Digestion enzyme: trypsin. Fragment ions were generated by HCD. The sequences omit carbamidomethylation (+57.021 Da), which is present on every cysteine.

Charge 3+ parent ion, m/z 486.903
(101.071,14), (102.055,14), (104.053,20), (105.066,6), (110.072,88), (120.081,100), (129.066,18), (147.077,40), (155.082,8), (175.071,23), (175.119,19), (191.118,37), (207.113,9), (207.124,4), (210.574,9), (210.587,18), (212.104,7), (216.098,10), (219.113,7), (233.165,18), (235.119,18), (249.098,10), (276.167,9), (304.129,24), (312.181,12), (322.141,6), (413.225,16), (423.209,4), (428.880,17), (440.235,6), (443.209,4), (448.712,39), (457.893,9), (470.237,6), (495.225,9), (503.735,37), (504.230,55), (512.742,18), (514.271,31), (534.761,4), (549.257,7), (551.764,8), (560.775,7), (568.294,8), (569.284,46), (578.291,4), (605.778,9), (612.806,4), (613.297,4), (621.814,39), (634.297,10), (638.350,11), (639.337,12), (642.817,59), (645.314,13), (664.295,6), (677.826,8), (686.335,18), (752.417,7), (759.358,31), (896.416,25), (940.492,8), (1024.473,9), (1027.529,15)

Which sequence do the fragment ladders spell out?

The precursor's neutral mass is 1457.687 Da, given m/z 486.903 and charge 3+.

With water plus a proton (19.018) as the starting point, the y ladder from the C-terminus reads:
y1 175.119: +156.101 = R
y2 276.167: +101.048 = T
y3 413.225: +137.058 = H
y4 514.271: +101.046 = T
y5 645.314: +131.043 = M
y6 759.358: +114.044 = N
y7 896.416: +137.058 = H
y8 1024.473: +128.057 = Q
Final y -> MH+: 434.22 = an unresolved gap

We read the b series from the N-terminus, starting from a proton (1.007):
b2 175.071: +174.064 = tentatively S + S
b3 322.141: +147.070 = F

Given the precursor mass, the b ion at 322.141 and the y ion at 1024.473 break bonds that are 113.09 apart: L/I

So far the sequence reads {174.064}FLQHNMTHTR, with masses in place of the unread parts. I and L are not distinguished.

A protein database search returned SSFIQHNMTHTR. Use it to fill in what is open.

SS accounts for the 174.064 gap (calc. 174.064).
Its calculated mass is 1457.683 Da, and the precursor gives 1457.687.

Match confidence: secure
Peak annotations: 101.071 is imm Q, 104.053 is imm M, 110.072 is imm H, 120.081 is imm F, 147.077 is a2, 175.071 is b2, 175.119 is y1, 207.113 is y3 2+, 276.167 is y2, 304.129 is b3-H2O, 322.141 is b3, 413.225 is y3, 428.880 is y10 3+, 448.712 is y7 2+, 457.893 is y11 3+, 503.735 is y8-H2O 2+, 504.230 is y8-NH3 2+, 512.742 is y8 2+, 514.271 is y4, 560.775 is y9-NH3 2+, 569.284 is y9 2+, 634.297 is y10-NH3 2+, 642.817 is y10 2+, 645.314 is y5, 677.826 is y11-NH3 2+, 686.335 is y11 2+, 759.358 is y6, 896.416 is y7, 1024.473 is y8